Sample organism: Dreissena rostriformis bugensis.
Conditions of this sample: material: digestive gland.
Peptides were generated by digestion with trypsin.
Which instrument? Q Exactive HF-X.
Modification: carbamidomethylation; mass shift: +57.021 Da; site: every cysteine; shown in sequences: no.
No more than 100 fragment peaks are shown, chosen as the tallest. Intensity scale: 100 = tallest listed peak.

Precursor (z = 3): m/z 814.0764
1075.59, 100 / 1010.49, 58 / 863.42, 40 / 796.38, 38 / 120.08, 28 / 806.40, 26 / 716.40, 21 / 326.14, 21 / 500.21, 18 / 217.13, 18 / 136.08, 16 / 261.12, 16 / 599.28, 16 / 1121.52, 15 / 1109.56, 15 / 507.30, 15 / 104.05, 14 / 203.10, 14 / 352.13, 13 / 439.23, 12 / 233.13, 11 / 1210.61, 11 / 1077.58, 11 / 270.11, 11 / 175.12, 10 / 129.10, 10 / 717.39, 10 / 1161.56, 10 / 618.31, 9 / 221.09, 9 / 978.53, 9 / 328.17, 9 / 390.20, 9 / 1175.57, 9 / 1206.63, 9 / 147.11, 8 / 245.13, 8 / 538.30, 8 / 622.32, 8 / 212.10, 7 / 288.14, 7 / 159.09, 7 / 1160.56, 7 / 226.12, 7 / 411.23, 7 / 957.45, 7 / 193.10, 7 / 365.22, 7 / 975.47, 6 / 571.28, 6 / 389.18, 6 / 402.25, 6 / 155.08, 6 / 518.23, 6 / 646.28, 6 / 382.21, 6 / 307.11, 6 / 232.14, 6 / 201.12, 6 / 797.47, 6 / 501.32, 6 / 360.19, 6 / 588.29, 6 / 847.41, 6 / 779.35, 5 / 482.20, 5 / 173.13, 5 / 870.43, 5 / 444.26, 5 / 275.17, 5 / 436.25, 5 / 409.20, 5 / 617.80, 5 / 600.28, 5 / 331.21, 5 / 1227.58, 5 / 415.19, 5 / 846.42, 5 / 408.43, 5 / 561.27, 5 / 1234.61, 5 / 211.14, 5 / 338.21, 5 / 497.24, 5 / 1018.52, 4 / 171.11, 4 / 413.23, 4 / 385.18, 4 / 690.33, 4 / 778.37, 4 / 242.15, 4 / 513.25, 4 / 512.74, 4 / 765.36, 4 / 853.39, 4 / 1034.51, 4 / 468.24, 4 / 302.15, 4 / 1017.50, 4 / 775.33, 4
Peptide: IGEDPQGVPNNLMPYVSQVAVGR
Estimated confidence: almost certain
Modifications: none; Mass error: -5.8 ppm; Matched intensity: 34%; Backbone bonds with an ion: 14 of 22
Identified fragments:
imm. M: 104.05
imm. Y: 136.08
b2: 171.11
y1: 175.12
y2: 232.14
PNN internal: 326.14
y3: 331.21
PYV internal: 360.19
PQGV internal: 382.21
y4: 402.25
b4: 415.19
PNNL internal: 439.23
y5: 501.32
y10^2: 538.30
y7: 716.40
y13^2: 717.39
b8-18: 778.37
b8-17: 779.35
b8: 796.38
y8-18: 797.47
y9: 978.53
y10: 1075.59
b11: 1121.52
y11: 1206.63
b12: 1234.61